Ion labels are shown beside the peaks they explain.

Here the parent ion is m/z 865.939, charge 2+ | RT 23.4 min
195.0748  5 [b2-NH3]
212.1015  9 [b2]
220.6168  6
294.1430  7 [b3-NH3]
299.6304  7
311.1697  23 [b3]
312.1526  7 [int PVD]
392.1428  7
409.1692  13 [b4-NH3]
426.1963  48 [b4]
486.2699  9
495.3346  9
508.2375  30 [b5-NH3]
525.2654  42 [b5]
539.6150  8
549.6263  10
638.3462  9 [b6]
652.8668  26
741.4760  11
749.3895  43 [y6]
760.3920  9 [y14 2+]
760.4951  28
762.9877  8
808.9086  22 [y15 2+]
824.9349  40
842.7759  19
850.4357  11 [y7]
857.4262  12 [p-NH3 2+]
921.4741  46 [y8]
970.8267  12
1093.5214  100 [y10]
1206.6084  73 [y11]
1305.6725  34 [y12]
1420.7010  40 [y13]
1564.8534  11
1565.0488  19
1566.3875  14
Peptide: NPVDVIGDATPDRYAK
Assignment confidence: 0.99
PTMs: none; Calculated monoisotopic mass: 1729.8635 Da; Bonds covered: 9 of 15; Organism: Spironucleus salmonicida; Observed mass: 1729.863 Da; Order not shown by the fragments: G7-D8, P11-K16

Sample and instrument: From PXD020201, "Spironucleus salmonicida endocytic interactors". Species: Spironucleus salmonicida. Recorded for this sample: extract: native anti-HA co-immunoprecipitation eluate. Protease: trypsin. Recorded on Orbitrap Fusion Lumos.